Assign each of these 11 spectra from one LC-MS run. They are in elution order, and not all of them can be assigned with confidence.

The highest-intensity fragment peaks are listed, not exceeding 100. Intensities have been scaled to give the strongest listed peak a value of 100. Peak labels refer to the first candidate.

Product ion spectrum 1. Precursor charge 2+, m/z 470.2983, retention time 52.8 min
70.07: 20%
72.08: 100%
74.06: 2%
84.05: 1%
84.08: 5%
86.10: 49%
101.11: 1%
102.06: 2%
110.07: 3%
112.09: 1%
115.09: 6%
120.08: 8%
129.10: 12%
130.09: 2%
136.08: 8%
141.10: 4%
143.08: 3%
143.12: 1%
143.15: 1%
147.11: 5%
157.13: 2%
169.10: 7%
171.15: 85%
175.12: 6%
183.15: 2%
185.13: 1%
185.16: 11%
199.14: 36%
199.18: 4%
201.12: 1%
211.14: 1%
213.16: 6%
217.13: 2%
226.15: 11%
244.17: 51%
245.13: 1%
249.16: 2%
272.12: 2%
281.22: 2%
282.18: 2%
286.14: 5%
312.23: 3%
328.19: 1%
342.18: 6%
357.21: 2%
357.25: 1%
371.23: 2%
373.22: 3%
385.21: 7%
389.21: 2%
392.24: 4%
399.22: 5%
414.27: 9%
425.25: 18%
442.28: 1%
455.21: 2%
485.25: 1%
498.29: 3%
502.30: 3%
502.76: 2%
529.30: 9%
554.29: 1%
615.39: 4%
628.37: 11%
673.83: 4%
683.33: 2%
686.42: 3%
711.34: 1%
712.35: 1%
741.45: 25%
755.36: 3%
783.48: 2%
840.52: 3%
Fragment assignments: 147.11 [y(1) +K] | 244.17 [y(2) +P] | 357.25 [y(3) +L] | 414.27 [y(4) +G] | 529.30 [y(5) +N(deam)] | 628.37 [y(6) +V] | 741.45 [y(7) +L] | 371.23 [y(7)(2+)] | 840.52 [y(8) +V] | 199.14 [b(2) +VV] | 312.23 [b(3) +L] | 129.10 [y(1)-H2O] | 130.09 [y(1)-NH3] | 226.15 [y(2)-H2O] | 171.15 [a(2)] | 183.15 [internal LP-CO] | 185.16 [internal VL-CO] | 211.14 [internal LP] | 213.16 [internal VL] | 272.12 [internal VN(deam)G] | 286.14 [internal N(deam)GL] | 328.19 [internal LVN(deam)] | 385.21 [internal LVN(deam)G] | 70.07 [imm. P] | 72.08 [imm. V] | 84.08 [imm. K-NH3] | 86.10 [imm. L/I] | 101.11 [imm. K]
Putative peptide: VVLVN(deam)GLPK
Certainty: 99%
Theoretical neutral mass: 938.5801 Da

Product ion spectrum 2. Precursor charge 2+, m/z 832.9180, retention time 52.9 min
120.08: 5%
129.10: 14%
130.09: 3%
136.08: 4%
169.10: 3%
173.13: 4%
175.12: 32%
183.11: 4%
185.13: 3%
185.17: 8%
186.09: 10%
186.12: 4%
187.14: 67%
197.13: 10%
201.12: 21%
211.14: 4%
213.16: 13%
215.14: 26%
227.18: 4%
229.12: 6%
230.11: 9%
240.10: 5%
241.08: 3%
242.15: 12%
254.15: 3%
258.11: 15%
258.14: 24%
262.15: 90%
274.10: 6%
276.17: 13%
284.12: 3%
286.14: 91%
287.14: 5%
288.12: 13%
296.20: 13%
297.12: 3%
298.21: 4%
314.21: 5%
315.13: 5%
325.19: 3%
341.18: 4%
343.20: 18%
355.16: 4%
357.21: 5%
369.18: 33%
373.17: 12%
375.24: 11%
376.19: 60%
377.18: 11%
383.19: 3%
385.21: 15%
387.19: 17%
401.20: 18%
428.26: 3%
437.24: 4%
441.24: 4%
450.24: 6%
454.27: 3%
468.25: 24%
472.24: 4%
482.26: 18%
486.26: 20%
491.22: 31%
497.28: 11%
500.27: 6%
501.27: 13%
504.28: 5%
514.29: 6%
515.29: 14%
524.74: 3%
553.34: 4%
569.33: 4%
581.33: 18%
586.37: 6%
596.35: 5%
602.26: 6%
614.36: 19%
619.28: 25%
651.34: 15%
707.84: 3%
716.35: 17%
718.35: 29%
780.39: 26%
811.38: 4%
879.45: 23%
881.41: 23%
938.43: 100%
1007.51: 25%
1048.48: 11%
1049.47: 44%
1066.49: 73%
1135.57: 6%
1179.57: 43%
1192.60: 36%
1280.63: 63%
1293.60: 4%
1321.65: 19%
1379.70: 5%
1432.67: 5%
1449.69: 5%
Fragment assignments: 175.12 [y(1) +R] | 262.15 [y(2) +S] | 377.18 [y(3) +N(deam)] | 491.22 [y(4) +N] | 619.28 [y(5) +Q] | 718.35 [y(6) +V] | 881.41 [y(7) +Y] | 938.43 [y(8) +G] | 1066.49 [y(9) +Q] | 1179.57 [y(10) +I] | 1280.63 [y(11) +T] | 1379.70 [y(12) +V] | 286.14 [b(3) +GDI] | 385.21 [b(4) +V] | 486.26 [b(5) +T] | 602.26 [y(5)-NH3] | 1048.48 [y(9)-H2O] | 1049.47 [y(9)-NH3] | 524.74 [y(9)-H2O(2+)] | 468.25 [b(5)-H2O] | 581.33 [b(6)-H2O] | 258.14 [a(3)] | 357.21 [a(4)] | 173.13 [internal VT-CO] | 183.11 [internal VT-H2O] | 185.17 [internal IV-CO] | 186.09 [internal QG] | 187.14 [internal TI-CO] | 197.13 [internal TI-H2O] | 201.12 [internal VT] | 213.16 [internal IV] | 215.14 [internal TI] | 229.12 [internal DI] | 242.15 [internal IQ] | 296.20 [internal IVT-H2O] | 314.21 [internal IVT] | 325.19 [internal TIQ-H2O] | 343.20 [internal TIQ] | 136.08 [imm. Y]
Putative peptide: GDIVTIQGYVQNN(deam)SR
Certainty: 75%
Competing matches: GDIVTIQGYVQN(deam)NSR - 20%
Positional isomers that this scan does not fully resolve.

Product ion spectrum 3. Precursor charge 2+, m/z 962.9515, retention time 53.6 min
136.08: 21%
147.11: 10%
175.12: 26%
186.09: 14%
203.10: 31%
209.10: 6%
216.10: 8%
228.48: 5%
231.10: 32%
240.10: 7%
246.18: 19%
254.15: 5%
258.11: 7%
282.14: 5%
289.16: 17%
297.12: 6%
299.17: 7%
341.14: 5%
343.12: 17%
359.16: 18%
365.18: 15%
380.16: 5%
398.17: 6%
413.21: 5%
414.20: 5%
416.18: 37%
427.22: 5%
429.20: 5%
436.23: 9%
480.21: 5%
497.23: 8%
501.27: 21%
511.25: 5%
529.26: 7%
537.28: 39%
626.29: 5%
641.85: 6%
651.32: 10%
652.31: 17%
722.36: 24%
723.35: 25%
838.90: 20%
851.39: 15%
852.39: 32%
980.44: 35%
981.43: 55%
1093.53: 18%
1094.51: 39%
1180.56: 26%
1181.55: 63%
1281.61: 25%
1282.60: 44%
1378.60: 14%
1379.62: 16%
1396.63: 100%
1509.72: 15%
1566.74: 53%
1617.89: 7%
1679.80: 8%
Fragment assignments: 175.12 [y(1) +R] | 289.16 [y(2) +N] | 436.23 [y(3) +F] | 537.28 [y(4) +T] | 652.31 [y(5) +N(deam)] | 723.35 [y(6) +A] | 852.39 [y(7) +E] | 981.43 [y(8) +E] | 1094.51 [y(9) +L] | 1181.55 [y(10) +S] | 1282.60 [y(11) +T] | 1396.63 [y(12) +N] | 1509.72 [y(13) +L] | 1566.74 [y(14) +G] | 231.10 [b(2) +TE] | 359.16 [b(3) +Q] | 416.18 [b(4) +G] | 529.26 [b(5) +L] | 1378.60 [y(12)-H2O] | 1379.62 [y(12)-NH3] | 838.90 [y(15)-H2O(2+)] | 341.14 [b(3)-H2O] | 398.17 [b(4)-H2O] | 511.25 [b(5)-H2O] | 626.29 [b(6)-NH3] | 203.10 [a(2)] | 501.27 [a(5)] | 186.09 [internal QG] | 216.10 [internal NT] | 240.10 [internal EQ-H2O] | 258.11 [internal EQ] | 413.21 [internal QGLN]
Putative peptide: TEQGLNTSLEEAN(deam)TFNR
Certainty: 95%
Theoretical neutral mass: 1923.8810 Da

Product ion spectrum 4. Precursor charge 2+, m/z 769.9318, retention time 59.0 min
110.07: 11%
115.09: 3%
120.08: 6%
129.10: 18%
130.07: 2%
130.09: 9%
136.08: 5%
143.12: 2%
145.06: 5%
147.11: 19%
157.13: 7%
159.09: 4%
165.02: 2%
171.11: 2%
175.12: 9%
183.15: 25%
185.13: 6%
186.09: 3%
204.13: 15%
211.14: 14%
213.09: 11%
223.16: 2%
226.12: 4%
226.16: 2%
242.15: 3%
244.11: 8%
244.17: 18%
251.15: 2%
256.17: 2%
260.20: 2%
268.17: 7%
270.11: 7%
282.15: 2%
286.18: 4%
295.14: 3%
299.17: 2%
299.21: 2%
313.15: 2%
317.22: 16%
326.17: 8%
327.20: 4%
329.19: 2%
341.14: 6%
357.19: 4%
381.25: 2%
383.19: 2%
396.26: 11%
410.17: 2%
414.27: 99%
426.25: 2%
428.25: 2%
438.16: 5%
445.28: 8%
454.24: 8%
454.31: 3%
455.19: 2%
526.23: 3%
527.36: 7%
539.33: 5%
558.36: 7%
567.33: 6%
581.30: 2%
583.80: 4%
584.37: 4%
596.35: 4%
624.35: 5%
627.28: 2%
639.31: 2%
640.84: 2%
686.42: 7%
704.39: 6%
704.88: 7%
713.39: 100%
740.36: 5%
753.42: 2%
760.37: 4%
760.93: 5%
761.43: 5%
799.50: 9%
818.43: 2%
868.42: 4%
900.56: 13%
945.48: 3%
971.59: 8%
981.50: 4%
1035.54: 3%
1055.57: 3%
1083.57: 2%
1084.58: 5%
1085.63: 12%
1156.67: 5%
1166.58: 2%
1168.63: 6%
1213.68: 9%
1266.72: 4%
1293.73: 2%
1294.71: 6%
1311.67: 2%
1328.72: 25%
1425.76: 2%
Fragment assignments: 147.11 [y(1) +K] | 260.20 [y(2) +I] | 317.22 [y(3) +G] | 445.28 [y(4) +Q] | 558.36 [y(5) +L] | 686.42 [y(6) +Q] | 799.50 [y(7) +L] | 900.56 [y(8) +T] | 971.59 [y(9) +A] | 1085.63 [y(10) +N] | 1156.67 [y(11) +A] | 1213.68 [y(12) +G] | 1328.72 [y(13) +N(deam)] | 1425.76 [y(14) +P] | 713.39 [y(14)(2+)] | 211.14 [b(2) +LP] | 326.17 [b(3) +N(deam)] | 383.19 [b(4) +G] | 639.31 [b(7) +ANA] | 740.36 [b(8) +T] | 981.50 [b(10) +LQ] | 129.10 [y(1)-H2O] | 130.09 [y(1)-NH3] | 299.21 [y(3)-H2O] | 428.25 [y(4)-NH3] | 704.39 [y(14)-H2O(2+)] | 704.88 [y(14)-NH3(2+)] | 183.15 [a(2)] | 760.93 [prec-H2O(2+)] | 761.43 [prec-NH3(2+)] | 143.12 [internal GI-CO] | 171.11 [internal GI] | 186.09 [internal AN] | 213.09 [internal PN(deam)] | 242.15 [internal LQ] | 268.17 [internal ATL-H2O] | 270.11 [internal PN(deam)G] | 286.18 [internal ATL] | 299.17 [internal LQG] | 341.14 [internal PN(deam)GA] | 455.19 [internal PN(deam)GAN] | 526.23 [internal PN(deam)GANA]
Putative peptide: LPN(deam)GANATLQLQGIK
Certainty: 99%
Theoretical neutral mass: 1537.8464 Da

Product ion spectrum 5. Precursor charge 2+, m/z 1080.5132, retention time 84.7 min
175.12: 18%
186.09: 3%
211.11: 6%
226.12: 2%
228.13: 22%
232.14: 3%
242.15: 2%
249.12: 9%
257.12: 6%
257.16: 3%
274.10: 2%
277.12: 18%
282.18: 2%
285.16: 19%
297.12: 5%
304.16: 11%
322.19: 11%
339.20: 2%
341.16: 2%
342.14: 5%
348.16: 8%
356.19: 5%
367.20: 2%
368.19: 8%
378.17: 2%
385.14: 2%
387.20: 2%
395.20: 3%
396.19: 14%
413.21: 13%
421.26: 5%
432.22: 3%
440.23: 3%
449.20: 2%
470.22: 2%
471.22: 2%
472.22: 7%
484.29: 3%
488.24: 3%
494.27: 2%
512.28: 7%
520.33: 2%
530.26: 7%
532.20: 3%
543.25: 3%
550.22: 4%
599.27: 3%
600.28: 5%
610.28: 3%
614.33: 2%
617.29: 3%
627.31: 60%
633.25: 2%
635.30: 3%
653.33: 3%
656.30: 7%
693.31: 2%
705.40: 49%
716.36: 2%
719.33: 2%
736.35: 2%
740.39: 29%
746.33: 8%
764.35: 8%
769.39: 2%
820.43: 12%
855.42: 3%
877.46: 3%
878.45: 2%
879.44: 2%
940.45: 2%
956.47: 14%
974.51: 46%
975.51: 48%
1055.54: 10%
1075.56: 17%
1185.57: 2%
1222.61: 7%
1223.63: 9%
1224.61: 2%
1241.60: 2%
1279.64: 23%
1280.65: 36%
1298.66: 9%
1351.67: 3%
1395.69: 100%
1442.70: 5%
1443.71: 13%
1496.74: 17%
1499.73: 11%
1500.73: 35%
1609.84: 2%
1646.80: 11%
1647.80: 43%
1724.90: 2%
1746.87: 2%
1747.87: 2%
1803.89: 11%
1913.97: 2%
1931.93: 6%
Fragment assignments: 175.12 [y(1) +R] | 304.16 [y(2) +E] | 530.26 [y(4) +PE] | 627.31 [y(5) +P] | 740.39 [y(6) +L] | 855.42 [y(7) +D] | 956.47 [y(8) +T] | 1055.54 [y(9) +V] | 1395.69 [y(12) +PGW] | 1496.74 [y(13) +T] | 1609.84 [y(14) +L] | 277.12 [b(2) +FE] | 348.16 [b(3) +A] | 550.22 [b(5) +SD] | 764.35 [b(7) +LT] | 610.28 [y(5)-NH3] | 1280.65 [y(11)-H2O] | 532.20 [b(5)-H2O] | 746.33 [b(7)-H2O] | 1185.57 [b(11)-H2O] | 249.12 [a(2)] | 736.35 [a(7)] | 274.10 [internal ASD] | 341.16 [internal PGW] | 440.23 [internal PGWV] | 656.30 [internal PGWVTD]
Putative peptide: FEASDLTPGWVTDLPPEER picked at isotope +1
Certainty: 90%
Theoretical neutral mass: 2158.0219 Da

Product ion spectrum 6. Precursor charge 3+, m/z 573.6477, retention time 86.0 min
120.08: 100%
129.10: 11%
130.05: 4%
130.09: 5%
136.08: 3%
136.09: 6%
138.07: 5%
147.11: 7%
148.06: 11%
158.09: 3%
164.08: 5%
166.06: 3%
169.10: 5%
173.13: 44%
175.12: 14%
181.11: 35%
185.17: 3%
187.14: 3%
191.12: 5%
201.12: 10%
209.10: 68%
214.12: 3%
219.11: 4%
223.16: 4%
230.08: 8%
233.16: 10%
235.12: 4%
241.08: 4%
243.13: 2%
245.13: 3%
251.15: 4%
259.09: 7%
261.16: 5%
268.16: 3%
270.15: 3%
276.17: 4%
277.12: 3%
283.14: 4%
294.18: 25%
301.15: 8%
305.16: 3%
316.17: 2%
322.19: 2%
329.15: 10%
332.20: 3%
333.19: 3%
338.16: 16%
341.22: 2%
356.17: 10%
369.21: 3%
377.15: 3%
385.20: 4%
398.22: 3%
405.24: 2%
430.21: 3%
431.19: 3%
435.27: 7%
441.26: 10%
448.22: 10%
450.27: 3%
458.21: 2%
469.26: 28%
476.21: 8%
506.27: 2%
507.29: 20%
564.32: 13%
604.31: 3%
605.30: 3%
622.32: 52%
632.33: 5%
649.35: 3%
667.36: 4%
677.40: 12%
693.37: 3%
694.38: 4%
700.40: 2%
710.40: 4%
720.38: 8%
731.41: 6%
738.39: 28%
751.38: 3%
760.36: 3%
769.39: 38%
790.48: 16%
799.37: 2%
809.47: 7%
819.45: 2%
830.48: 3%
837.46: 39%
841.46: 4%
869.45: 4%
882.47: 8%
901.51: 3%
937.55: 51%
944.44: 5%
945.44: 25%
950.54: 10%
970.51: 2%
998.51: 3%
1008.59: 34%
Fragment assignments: 147.11 [y(1) +K] | 294.18 [y(2) +F] | 450.27 [y(4) +GV] | 507.29 [y(5) +G] | 622.32 [y(6) +N(deam)] | 769.39 [y(7) +F] | 385.20 [y(7)(2+)] | 882.47 [y(8) +L] | 694.38 [y(13)(2+)] | 219.11 [b(2) +AF] | 332.20 [b(3) +L] | 469.26 [b(4) +H] | 667.36 [b(6) +PT] | 738.39 [b(7) +A] | 837.46 [b(8) +V] | 950.54 [b(9) +L] | 129.10 [y(1)-H2O] | 130.09 [y(1)-NH3] | 276.17 [y(2)-H2O] | 649.35 [b(6)-H2O] | 720.38 [b(7)-H2O] | 819.45 [b(8)-H2O] | 191.12 [a(2)] | 441.26 [a(4)] | 710.40 [a(7)] | 809.47 [a(8)] | 214.12 [internal GGV] | 230.08 [internal N(deam)GG] | 270.15 [internal PTA] | 329.15 [internal N(deam)GGV] | 369.21 [internal PTAV] | 377.15 [internal FN(deam)GG] | 398.22 [internal FLH] | 120.08 [imm. F]
Putative peptide: AFLHPTAVLFN(deam)GGVFK
Certainty: 99%
Theoretical neutral mass: 1717.9192 Da

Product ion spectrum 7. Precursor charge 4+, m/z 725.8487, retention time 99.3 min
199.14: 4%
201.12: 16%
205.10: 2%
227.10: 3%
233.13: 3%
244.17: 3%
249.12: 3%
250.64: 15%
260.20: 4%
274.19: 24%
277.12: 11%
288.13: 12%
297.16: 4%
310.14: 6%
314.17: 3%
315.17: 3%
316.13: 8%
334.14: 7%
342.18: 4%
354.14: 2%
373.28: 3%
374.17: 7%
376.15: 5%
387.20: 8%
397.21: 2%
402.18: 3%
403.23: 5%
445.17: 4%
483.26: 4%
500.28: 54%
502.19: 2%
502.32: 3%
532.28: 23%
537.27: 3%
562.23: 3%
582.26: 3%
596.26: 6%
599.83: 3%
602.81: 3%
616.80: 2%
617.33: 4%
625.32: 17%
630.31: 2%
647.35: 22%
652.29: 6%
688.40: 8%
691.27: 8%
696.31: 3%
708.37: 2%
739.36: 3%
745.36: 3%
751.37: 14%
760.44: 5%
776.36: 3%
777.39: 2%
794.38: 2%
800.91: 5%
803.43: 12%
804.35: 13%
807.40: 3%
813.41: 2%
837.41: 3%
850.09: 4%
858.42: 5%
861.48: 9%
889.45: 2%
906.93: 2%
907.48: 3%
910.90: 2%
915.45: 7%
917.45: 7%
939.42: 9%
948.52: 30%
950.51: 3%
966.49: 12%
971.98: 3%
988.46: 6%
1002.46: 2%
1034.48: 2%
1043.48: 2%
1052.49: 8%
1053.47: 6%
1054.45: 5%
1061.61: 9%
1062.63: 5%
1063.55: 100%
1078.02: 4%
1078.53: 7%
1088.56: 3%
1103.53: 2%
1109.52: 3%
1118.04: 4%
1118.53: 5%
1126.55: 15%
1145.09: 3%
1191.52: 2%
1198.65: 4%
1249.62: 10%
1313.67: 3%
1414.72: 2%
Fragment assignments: 274.19 [y(2) +VR] | 403.23 [y(3) +E] | 500.28 [y(4) +P] | 250.64 [y(4)(2+)] | 647.35 [y(5) +F] | 760.44 [y(6) +L] | 861.48 [y(7) +T] | 948.52 [y(8) +S] | 1061.61 [y(9) +L] | 1198.65 [y(10) +H] | 599.83 [y(10)(2+)] | 1313.67 [y(11) +D] | 1414.72 [y(12) +T] | 800.91 [y(13)(2+) +W] | 858.42 [y(14)(2+) +D] | 915.45 [y(15)(2+) +N] | 971.98 [y(16)(2+) +L] | 1078.02 [y(18)(2+) +PD] | 1126.55 [y(19)(2+) +P] | 751.37 [y(19)(3+)] | 334.14 [b(3) +EGF] | 745.36 [b(7)] | 483.26 [y(4)-NH3] | 906.93 [y(15)-NH3(2+)] | 1118.04 [y(19)-NH3(2+)] | 316.13 [b(3)-H2O] | 445.17 [b(4)-H2O] | 502.19 [b(5)-H2O] | 939.42 [b(9)-H2O] | 910.90 [b(16)-H2O(2+)] | 201.12 [internal LS] | 205.10 [internal GF] | 227.10 [internal PE] | 249.12 [internal FE-CO] | 277.12 [internal FE] | 288.13 [internal WT] | 297.16 [internal EGK-H2O] | 310.14 [internal PPD] | 315.17 [internal EGK] | 354.14 [internal TDH] | 374.17 [internal FPE] | 537.27 [internal PPDLN] | 1078.53 [y(18)(2+) iso1]
Putative peptide: EGFEGKPPDLNDWTDHLSTLFPEVR picked at isotope +1
Certainty: 90%
Theoretical neutral mass: 2898.3824 Da

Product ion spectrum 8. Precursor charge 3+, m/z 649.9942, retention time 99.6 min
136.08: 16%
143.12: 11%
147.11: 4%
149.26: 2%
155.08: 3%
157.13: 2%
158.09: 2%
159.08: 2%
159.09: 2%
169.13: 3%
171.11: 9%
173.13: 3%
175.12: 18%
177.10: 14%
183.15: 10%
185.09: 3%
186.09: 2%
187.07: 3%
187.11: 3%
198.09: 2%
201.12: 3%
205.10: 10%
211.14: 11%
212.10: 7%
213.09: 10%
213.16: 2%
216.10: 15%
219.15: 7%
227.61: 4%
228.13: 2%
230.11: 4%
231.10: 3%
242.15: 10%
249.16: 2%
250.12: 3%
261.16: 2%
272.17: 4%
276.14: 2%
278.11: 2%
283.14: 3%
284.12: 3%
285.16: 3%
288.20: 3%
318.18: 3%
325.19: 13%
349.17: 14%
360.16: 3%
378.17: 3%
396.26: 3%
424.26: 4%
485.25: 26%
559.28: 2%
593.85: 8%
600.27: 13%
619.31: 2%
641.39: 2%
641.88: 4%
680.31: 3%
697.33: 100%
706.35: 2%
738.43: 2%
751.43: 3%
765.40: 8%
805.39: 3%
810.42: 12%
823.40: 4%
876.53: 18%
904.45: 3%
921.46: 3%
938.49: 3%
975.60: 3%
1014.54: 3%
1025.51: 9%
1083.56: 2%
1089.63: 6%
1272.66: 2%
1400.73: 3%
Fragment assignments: 175.12 [y(1) +R] | 485.25 [y(3) +FY] | 600.27 [y(4) +D] | 697.33 [y(5) +P] | 349.17 [y(5)(2+)] | 810.42 [y(6) +L] | 938.49 [y(7) +Q] | 1025.51 [y(8) +S] | 205.10 [b(2) +GF] | 318.18 [b(3) +I] | 823.40 [b(7)] | 158.09 [y(1)-NH3] | 680.31 [y(5)-NH3] | 921.46 [y(7)-NH3] | 805.39 [b(7)-H2O] | 904.45 [b(8)-H2O] | 177.10 [a(2)] | 183.15 [internal LP-CO] | 185.09 [internal PD-CO] | 187.11 [internal VS] | 198.09 [internal SQ-H2O] | 211.14 [internal LP] | 212.10 [internal QT-H2O] | 213.09 [internal PD] | 216.10 [internal SQ] | 230.11 [internal QT] | 231.10 [internal TE] | 242.15 [internal IQ] | 261.16 [internal FI] | 360.16 [internal PDF] | 378.17 [internal TEF] | 136.08 [imm. Y]
Putative peptide: GFIQTEFVSQLPDFYR picked at isotope +1
Certainty: 99%
Theoretical neutral mass: 1945.9574 Da

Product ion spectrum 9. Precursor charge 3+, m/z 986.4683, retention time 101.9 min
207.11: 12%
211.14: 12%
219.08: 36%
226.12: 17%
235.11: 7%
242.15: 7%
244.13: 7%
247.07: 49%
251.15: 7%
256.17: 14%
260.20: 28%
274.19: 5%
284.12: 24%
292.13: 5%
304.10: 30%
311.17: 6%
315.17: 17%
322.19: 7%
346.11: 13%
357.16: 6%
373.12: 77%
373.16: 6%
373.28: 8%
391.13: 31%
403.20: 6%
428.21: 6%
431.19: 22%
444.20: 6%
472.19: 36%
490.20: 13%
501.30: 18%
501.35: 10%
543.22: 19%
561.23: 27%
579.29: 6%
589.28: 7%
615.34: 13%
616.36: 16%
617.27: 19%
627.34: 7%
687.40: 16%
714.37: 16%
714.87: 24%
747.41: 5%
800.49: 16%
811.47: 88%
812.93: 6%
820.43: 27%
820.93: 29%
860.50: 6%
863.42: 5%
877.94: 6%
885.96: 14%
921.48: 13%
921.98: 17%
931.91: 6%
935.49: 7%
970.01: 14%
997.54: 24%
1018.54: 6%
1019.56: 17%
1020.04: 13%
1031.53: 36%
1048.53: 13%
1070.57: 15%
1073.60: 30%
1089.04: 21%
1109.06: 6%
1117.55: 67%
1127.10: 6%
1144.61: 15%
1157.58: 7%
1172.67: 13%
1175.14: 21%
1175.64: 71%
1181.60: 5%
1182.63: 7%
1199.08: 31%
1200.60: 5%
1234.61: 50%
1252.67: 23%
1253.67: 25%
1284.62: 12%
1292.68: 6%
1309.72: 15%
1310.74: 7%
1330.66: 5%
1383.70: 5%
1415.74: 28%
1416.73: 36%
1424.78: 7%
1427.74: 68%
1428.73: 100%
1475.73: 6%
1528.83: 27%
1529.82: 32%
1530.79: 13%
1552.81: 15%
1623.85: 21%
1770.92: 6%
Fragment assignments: 260.20 [y(2) +LK] | 373.28 [y(3) +I] | 616.36 [y(5) +DQ] | 687.40 [y(6) +A] | 800.49 [y(7) +L] | 1073.60 [y(9) +C(cam)I] | 1172.67 [y(10) +V] | 1309.72 [y(11) +H] | 1424.78 [y(12) +D] | 1552.81 [y(13) +Q] | 1623.85 [y(14) +A] | 1770.92 [y(15) +F] | 885.96 [y(15)(2+)] | 921.48 [y(16)(2+) +A] | 1031.53 [y(18)(2+) +GY] | 1089.04 [y(19)(2+) +N(deam)] | 1117.55 [y(20)(2+) +G] | 1199.08 [y(21)(2+) +Y] | 1234.61 [y(22)(2+) +A] | 247.07 [b(2) +DM] | 304.10 [b(3) +G] | 391.13 [b(4) +S] | 490.20 [b(5) +V] | 561.23 [b(6) +A] | 1292.68 [y(11)-NH3] | 373.12 [b(4)-H2O] | 472.19 [b(5)-H2O] | 543.22 [b(6)-H2O] | 219.08 [a(2)] | 226.12 [internal GSV-H2O] | 244.13 [internal GSV] | 292.13 [internal AYG] | 315.17 [internal GSVA] | 428.21 [internal LADQ] | 921.98 [y(16)(2+) iso1]
Putative peptide: DMGSVAYGN(deam)GYAFAQDHVC(cam)ILADQILK
Certainty: 98%
Theoretical neutral mass: 2956.3735 Da

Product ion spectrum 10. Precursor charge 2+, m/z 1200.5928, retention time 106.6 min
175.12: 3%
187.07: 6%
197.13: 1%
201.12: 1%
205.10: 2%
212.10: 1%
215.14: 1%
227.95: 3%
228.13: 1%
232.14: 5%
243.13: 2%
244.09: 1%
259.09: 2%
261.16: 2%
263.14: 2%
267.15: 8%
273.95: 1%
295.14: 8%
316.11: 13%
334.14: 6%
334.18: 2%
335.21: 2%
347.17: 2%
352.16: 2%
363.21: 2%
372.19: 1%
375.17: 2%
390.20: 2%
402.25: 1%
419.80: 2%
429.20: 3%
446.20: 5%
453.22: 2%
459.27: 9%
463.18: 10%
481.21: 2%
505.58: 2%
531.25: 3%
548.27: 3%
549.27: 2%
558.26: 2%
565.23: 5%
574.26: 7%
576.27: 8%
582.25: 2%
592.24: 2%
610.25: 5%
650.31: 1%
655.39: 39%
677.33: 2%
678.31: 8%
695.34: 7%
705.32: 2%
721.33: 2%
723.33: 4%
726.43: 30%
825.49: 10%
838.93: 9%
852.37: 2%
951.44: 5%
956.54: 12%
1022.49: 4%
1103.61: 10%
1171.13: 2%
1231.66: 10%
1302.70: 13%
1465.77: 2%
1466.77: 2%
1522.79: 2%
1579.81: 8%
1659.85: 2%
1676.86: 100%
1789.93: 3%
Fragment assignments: 175.12 [y(1) +R] | 232.14 [y(2) +G] | 402.25 [y(4) +GL] | 459.27 [y(5) +G] | 655.39 [y(7) +PV] | 726.43 [y(8) +A] | 825.49 [y(9) +V] | 956.54 [y(10) +M] | 1103.61 [y(11) +F] | 1231.66 [y(12) +Q] | 1302.70 [y(13) +A] | 1465.77 [y(14) +Y] | 1522.79 [y(15) +G] | 1579.81 [y(16) +G] | 1676.86 [y(17) +P] | 838.93 [y(17)(2+)] | 1789.93 [y(18) +L] | 295.14 [b(2) +FF] | 352.16 [b(3) +G] | 481.21 [b(4) +E] | 610.25 [b(5) +E] | 723.33 [b(6) +L] | 1659.85 [y(17)-NH3] | 592.24 [b(5)-H2O] | 705.32 [b(6)-H2O] | 267.15 [a(2)] | 453.22 [a(4)] | 582.25 [a(5)] | 695.34 [a(6)] | 187.07 [internal GE] | 197.13 [internal PV] | 205.10 [internal FG] | 212.10 [internal PGG] | 215.14 [internal EL-CO] | 228.13 [internal GGL] | 243.13 [internal EL] | 259.09 [internal EE] | 316.11 [internal GEE] | 334.14 [internal FGE] | 347.17 [internal AQF] | 375.17 [internal PGGY] | 429.20 [internal GEEL] | 446.20 [internal PGGYA] | 463.18 [internal FGEE] | 574.26 [internal PGGYAQ] | 1466.77 [y(14) iso1]
Putative peptide: FFGEELPGGYAQFMVAPVGGLGR picked at isotope +1
Certainty: 99%
Theoretical neutral mass: 2398.1780 Da

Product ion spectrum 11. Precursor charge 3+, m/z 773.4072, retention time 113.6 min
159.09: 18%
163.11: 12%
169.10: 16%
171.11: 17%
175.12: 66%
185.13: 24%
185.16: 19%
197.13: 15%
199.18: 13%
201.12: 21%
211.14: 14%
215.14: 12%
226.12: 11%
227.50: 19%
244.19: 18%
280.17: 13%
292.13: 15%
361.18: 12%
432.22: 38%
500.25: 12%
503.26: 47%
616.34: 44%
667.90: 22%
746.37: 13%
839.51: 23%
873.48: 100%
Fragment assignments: 175.12 [y(1) +R] | 361.18 [y(3) +AN(deam)] | 432.22 [y(4) +A] | 503.26 [y(5) +A] | 616.34 [y(6) +L] | 873.48 [y(9) +GSL] | 500.25 [b(5)] | 226.12 [b(2)-H2O] | 171.11 [internal AV] | 185.13 [internal LA] | 201.12 [internal SL]
Putative peptide: KDGQAVLAAYDEALGSLLAAAN(deam)R
Certainty: 90%
Theoretical neutral mass: 2317.1914 Da

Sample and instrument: The sample originates from Myxococcus xanthus DK 1622. The sample was digested using trypsin. Analysis was carried out on Q Exactive.